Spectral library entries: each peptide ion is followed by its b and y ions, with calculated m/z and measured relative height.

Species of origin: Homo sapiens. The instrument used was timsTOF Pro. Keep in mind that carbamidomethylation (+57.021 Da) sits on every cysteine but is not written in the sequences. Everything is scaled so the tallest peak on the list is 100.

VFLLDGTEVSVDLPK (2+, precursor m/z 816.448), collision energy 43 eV
247.144 67 b2
357.250 33 y3
360.228 48 b3
472.277 20 y4
571.345 46 y5
588.339 52 b5
658.377 54 y6
746.408 45 b7
757.445 14 y7
886.488 42 y8
987.536 44 y9
1044.557 96 y10
1061.551 39 b10
1159.584 32 y11
1160.620 16 b11
1272.668 100 y12
1385.752 37 y13

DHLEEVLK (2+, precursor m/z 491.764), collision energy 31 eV
253.093 45 b2
260.197 38 y2
366.177 56 b3
488.308 47 y4
495.220 61 b4
617.350 38 y5
624.262 35 b5
723.331 23 b6
730.435 100 y6

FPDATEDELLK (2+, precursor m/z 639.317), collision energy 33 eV
260.197 57 y2
360.155 61 b3
431.193 43 b4
502.324 47 y4
617.350 42 y5
661.283 48 b6
746.393 100 y6
776.310 46 b7
847.441 46 y7
905.352 27 b8
918.478 72 y8
1018.436 95 b9
1033.505 61 y9
1130.558 42 y10
1131.521 28 b10

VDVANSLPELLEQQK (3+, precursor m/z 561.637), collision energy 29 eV
314.171 98 b3
532.273 60 y4
586.283 62 b6
645.357 81 y5
685.370 100 y12++
758.441 66 y6
887.483 81 y7
984.536 45 y8

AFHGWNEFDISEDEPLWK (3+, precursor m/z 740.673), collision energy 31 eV
356.172 47 b3
543.329 52 y4
552.730 70 b9++
558.782 62 y9++
599.273 5 b5
609.272 58 b10++
672.372 48 y5
713.315 49 b6
787.398 36 y6
842.358 88 b7
916.441 31 y7
989.426 52 b8
1003.473 51 y8
1104.453 100 b9
1116.557 38 y9
1304.569 42 b11

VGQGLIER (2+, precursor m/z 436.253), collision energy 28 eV
304.162 20 y2
417.246 35 y3
530.330 11 y4
587.351 100 y5
715.410 20 y6
772.431 50 y7

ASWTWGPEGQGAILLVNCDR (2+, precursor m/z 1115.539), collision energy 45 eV
446.203 91 b4
450.177 73 y3
564.219 87 y4
663.288 54 y5
689.304 100 b6
776.372 92 y6
889.456 49 y7
915.400 30 b8
972.421 76 b9
1002.540 49 y8
1073.577 57 y9
1130.599 48 y10
1598.796 63 y15

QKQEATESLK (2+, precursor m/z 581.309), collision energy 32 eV
347.229 84 y3
476.271 64 y4
577.319 51 y5
585.299 27 b5
648.356 62 y6
777.399 69 y7
905.457 100 y8
1015.505 38 b9

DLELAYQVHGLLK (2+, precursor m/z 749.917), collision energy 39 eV
358.161 100 b3
430.302 46 y4
471.245 38 b4
542.282 41 b5
567.361 10 y5
666.430 3 y6
705.345 16 b6
794.488 26 y7
833.404 27 b7
932.472 22 b8
957.552 41 y8
1028.589 20 y9
1126.553 22 b10
1141.673 31 y10
1270.715 16 y11
1352.721 12 b12

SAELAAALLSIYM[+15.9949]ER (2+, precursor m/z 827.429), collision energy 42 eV
288.119 89 b3
401.203 100 b4
472.240 37 b5
543.277 48 b6
614.260 48 y4
614.314 52 b7
727.344 55 y5
727.398 15 b8
814.376 82 y6
840.483 45 b9
927.460 71 y7
1040.544 40 y8
1111.582 32 y9
1182.619 13 y10

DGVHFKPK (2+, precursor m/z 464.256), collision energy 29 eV
372.261 25 y3
409.183 45 b4
519.329 100 y4
556.251 16 b5
656.388 30 y5
684.346 28 b6
755.456 41 y6
812.478 24 y7